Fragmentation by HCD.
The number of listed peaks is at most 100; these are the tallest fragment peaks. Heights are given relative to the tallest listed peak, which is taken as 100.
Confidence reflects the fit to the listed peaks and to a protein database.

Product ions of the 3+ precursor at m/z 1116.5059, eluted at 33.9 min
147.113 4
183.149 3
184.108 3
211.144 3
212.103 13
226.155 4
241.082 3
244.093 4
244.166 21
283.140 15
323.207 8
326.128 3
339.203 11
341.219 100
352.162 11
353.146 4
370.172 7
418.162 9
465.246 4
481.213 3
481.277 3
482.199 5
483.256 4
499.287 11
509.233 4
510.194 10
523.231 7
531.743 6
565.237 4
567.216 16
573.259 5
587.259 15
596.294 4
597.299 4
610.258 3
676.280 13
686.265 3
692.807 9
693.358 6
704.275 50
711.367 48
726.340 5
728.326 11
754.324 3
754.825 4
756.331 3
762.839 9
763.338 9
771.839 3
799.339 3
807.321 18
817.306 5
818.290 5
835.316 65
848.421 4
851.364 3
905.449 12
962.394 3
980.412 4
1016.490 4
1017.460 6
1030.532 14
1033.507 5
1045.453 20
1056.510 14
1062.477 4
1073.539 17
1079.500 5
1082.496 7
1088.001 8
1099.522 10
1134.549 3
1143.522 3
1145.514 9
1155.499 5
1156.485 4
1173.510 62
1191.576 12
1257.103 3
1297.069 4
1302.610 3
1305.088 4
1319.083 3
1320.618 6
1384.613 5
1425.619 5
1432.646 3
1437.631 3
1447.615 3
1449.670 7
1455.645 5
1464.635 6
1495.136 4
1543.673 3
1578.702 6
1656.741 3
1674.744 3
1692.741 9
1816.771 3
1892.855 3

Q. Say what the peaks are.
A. 147.11 y1; 183.15 int(PL-CO); 184.11 int(PN-CO); 211.14 int(PL); 212.10 int(PN); 226.16 y2-H2O; 241.08 b2-H2O; 244.09 int(EN); 244.17 y2; 283.14 int(PNA); 323.21 y3-H2O; 326.13 int(GHM); 339.20 int(PLQ); 341.22 y3; 370.17 int(PNAS); 418.16 b7²⁺; 481.28 y5-H2O; 482.20 a4; 483.26 int(PNASL); 499.29 y5; 510.19 b4; 523.23 b9²⁺; 567.22 b5; 587.26 b10²⁺; 596.29 y12²⁺; 597.30 int(PNASLN); 676.28 a6; 686.27 b6-H2O; 692.81 b12²⁺; 693.36 y7-H2O; 704.28 b6; 711.37 y7; 728.33 b13²⁺; 762.84 b14-H2O²⁺; 763.34 b14-H2O²⁺+i; 771.84 b14²⁺; 807.32 a7; 817.31 b7-H2O; 818.29 b7-NH3; 835.32 b7; 848.42 y8; 905.45 y9; 1016.49 y10-NH3; 1017.46 a9; 1033.51 y10; 1045.45 b9; 1088.00 y21²⁺; 1134.55 y11; 1143.52 y22-NH3²⁺; 1145.51 a10; 1155.50 b10-H2O; 1156.49 b10-NH3; 1173.51 b10; 1191.58 y12; 1257.10 y24²⁺; 1302.61 y13-H2O; 1319.08 b24²⁺; 1320.62 y13; 1384.61 b12; 1432.65 y14-NH3; 1437.63 b13-H2O; 1449.67 y14; 1455.65 b13; 1495.14 b28-H2O²⁺; 1543.67 b29-H2O²⁺; 1578.70 y15; 1674.74 y16-H2O; 1692.74 y16; 1892.86 y18

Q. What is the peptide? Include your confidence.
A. [Acetyl]-SENHGHMPLQPNASLNEEEGTQGHPDGTPPK, 0.99

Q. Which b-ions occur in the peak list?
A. b4, b5, b6, b7, b9, b10, b12, b13, b14 and b24.

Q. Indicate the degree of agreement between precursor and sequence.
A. The deviation from the calculated m/z of 1116.5042 is +1.5 ppm.

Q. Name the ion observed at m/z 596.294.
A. m/z 596.294 = y12²⁺; the last 12 residues (GTQGHPDGTPPK), charge 2+.